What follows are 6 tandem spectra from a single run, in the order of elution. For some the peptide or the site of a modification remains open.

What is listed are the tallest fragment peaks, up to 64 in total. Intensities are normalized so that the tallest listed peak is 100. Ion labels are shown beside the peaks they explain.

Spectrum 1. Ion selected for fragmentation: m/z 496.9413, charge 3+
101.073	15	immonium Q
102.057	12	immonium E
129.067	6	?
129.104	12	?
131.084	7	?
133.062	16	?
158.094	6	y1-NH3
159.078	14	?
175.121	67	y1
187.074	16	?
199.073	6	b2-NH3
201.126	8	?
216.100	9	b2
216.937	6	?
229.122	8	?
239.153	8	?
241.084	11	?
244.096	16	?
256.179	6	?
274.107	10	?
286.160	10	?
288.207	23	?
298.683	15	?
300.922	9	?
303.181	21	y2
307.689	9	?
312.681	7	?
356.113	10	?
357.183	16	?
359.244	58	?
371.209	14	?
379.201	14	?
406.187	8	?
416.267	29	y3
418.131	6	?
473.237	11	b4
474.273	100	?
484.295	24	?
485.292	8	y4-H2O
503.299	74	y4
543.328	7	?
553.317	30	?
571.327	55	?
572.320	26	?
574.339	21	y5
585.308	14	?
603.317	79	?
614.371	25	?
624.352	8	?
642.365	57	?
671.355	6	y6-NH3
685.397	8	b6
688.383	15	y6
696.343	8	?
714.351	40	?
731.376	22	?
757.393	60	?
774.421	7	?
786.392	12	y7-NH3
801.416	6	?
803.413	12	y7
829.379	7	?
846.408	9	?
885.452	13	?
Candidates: {"TNKEVLDNASLQR picked at isotope +1": "99%"}
Backbone bonds with an ion: 9 of 12
Source protein: Bifunctional protein PyrR (pyrR, A0AB35FWY9)
Protein positions: 2-14
Species: Leuconostoc gelidum
Residues whose order the peaks leave open: T1-N2, K3-E4, V5-L6

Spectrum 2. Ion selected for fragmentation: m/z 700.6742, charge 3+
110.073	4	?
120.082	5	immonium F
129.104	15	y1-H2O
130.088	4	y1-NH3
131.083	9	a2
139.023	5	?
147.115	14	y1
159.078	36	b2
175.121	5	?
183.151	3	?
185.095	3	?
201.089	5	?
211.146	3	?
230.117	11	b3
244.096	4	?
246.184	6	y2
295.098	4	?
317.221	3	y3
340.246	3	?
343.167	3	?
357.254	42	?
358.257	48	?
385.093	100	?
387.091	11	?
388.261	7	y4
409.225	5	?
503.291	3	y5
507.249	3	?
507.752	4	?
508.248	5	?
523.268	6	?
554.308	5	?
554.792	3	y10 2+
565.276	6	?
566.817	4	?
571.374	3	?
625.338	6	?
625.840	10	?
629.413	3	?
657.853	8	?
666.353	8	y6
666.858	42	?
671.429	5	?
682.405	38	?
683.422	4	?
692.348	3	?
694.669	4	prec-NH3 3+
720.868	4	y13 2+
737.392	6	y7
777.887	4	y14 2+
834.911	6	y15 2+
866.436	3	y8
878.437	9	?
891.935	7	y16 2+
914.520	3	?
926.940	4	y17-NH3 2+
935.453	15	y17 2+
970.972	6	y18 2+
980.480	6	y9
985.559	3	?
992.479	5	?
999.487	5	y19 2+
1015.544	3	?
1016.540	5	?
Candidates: {"TGASNNNGQFKNEAYDAAVK picked at isotope +1": "99%"}
Backbone bonds with an ion: 17 of 19
Source protein: Peptide ABC transporter substrate-binding protein (KIJ07_01280, A0ABS7V131)
Protein positions: 460-479
Species: Leuconostoc gelidum
Residues whose order the peaks leave open: G8-F10

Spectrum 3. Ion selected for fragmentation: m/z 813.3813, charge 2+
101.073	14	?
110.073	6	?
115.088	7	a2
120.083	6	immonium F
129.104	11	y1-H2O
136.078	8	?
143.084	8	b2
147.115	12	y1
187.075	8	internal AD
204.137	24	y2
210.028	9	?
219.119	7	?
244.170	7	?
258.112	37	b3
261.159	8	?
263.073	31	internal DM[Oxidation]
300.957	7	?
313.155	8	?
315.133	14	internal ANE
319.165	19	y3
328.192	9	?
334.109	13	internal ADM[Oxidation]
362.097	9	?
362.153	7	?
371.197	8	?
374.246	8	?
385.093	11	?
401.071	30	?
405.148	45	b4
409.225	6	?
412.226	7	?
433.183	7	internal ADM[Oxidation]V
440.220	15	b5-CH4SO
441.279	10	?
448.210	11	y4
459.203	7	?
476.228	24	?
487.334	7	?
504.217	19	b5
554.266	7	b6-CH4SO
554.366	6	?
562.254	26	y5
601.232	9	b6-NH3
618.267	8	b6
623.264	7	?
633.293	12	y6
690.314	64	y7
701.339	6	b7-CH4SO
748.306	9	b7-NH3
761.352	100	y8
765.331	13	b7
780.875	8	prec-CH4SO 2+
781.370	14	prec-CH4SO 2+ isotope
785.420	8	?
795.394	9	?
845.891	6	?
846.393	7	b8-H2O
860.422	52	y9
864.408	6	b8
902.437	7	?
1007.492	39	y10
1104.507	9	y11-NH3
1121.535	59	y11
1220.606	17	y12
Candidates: {"AADM[Oxidation]VNFVAGANEDGK picked at isotope +1": "99%"}
Backbone bonds with an ion: 14 of 15
Source protein: Proline--tRNA ligase (proS, A0AB35G0Z0)
Protein positions: 350-365
Species: Leuconostoc gelidum
Residues whose order the peaks leave open: none

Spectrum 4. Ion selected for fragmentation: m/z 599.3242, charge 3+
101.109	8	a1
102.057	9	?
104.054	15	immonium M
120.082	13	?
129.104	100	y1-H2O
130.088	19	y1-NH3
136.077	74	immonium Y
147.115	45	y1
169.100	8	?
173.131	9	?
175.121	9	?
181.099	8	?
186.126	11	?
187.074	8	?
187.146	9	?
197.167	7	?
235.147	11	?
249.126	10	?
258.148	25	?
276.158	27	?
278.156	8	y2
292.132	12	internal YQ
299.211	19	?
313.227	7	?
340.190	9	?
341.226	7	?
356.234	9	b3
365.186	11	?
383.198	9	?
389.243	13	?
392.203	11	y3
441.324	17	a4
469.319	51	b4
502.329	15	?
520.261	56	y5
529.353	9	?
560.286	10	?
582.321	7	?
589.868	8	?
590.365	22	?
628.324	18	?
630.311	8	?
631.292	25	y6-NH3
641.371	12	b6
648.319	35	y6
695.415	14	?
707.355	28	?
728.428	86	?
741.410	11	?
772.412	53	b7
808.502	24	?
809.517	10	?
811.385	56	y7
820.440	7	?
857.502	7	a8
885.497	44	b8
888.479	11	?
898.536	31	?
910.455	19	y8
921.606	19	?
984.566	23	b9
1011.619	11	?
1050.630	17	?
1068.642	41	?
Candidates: {"KLNLDGMIVYQGANMK picked at isotope +1": "99%"}
Backbone bonds with an ion: 11 of 15
Residues whose order the peaks leave open: K1-N3, D5-G6, G12-A13

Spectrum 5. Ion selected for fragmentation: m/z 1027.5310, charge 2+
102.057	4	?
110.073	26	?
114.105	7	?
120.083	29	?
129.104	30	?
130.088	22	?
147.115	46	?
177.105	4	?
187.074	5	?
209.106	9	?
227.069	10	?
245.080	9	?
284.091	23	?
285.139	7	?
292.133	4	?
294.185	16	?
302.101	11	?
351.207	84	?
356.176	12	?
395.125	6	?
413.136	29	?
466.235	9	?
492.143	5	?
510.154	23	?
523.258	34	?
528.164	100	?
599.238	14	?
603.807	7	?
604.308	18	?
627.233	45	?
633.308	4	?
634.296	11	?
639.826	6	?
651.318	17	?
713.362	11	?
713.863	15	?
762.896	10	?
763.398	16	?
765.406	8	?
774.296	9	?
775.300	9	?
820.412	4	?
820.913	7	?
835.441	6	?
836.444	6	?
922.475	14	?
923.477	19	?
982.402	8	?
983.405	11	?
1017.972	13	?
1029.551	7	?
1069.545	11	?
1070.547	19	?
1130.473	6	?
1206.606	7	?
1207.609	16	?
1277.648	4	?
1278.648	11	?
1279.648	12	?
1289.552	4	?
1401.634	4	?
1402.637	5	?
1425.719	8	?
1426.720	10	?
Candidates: none found

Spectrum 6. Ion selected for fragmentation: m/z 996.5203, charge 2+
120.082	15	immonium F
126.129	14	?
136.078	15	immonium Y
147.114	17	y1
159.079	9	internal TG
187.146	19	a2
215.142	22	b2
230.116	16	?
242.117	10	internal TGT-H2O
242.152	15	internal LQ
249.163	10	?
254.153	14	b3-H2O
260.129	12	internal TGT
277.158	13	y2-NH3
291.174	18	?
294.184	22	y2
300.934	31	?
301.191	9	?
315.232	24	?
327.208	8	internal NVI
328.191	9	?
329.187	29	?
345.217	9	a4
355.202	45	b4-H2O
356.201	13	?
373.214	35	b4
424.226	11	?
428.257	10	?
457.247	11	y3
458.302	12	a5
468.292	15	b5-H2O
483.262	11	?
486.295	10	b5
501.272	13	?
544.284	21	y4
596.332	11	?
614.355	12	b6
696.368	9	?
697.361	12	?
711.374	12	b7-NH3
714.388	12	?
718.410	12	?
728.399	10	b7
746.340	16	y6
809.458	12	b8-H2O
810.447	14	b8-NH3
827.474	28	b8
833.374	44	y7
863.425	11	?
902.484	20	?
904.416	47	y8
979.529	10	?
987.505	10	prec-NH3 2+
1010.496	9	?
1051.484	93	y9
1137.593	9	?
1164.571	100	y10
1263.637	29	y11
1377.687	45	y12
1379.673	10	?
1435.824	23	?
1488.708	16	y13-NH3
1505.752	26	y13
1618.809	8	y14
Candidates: {"ITGTLQNVIFASSDSYFK picked at isotope +1": "99%"}
Backbone bonds with an ion: 14 of 17
Residues whose order the peaks leave open: I1-T2, G3-T4, S13-D14

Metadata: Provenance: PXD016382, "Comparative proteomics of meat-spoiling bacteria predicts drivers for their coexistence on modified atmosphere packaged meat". Sample conditions: material: bacterial cells; medium: meat simulation medium; time: exponential growth phase. Cleavage enzyme: trypsin. MS2 spectra: HCD, acquired on Q Exactive HF-X.